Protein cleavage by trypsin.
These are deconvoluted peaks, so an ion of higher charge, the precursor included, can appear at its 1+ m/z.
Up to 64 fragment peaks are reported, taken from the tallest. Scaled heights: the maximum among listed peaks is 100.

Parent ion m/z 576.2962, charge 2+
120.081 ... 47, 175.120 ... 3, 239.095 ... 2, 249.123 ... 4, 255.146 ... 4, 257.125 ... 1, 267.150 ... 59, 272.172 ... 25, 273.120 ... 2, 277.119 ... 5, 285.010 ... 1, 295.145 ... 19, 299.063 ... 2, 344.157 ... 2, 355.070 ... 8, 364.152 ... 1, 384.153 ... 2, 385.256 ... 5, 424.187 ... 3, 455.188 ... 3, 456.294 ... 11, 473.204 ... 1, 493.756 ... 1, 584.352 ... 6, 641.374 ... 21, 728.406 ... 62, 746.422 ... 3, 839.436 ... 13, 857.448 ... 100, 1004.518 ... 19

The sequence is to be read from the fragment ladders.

The precursor has m/z 576.2962 and charge 2+, which gives a neutral mass of 1150.578 Da.

y ions, from the C-terminus, starting at water plus a proton (19.018):
y1 175.120: +156.102 = R
y2 272.172: +97.052 = P
y3 385.256: +113.084 = L/I
y4 456.294: +71.038 = A
y5 584.352: +128.058 = Q
y6 641.374: +57.022 = G
y7 728.406: +87.032 = S
y8 857.448: +129.042 = E
y9 1004.518: +147.070 = F
What is left from the last y ion to MH+: 147.07 = F

In the b series, reading runs from the N-terminus and begins at a proton (1.007):
b2 295.145: +294.138 = a gap consistent with F + F
b3 424.187: +129.042 = E

Spectrum assigned to FFESGQAIPR (calc. 1150.577 Da). These steps cannot tell L from I.

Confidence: 99%
Annotation: 175.120 [y(1)], 272.172 [y(2)], 385.256 [y(3)], 456.294 [y(4)], 584.352 [y(5)], 641.374 [y(6)], 728.406 [y(7)], 857.448 [y(8)], 1004.518 [y(9)], 295.145 [b(2)], 424.187 [b(3)], 255.146 [y(2)-NH3], 839.436 [y(8)-H2O], 493.756 [y(9)-H2O++], 267.150 [a(2)], 249.123 [int. FE-CO], 257.125 [int. GQA], 273.120 [int. SGQ], 277.119 [int. FE], 344.157 [int. SGQA], 364.152 [int. FES], 120.081 [immonium F]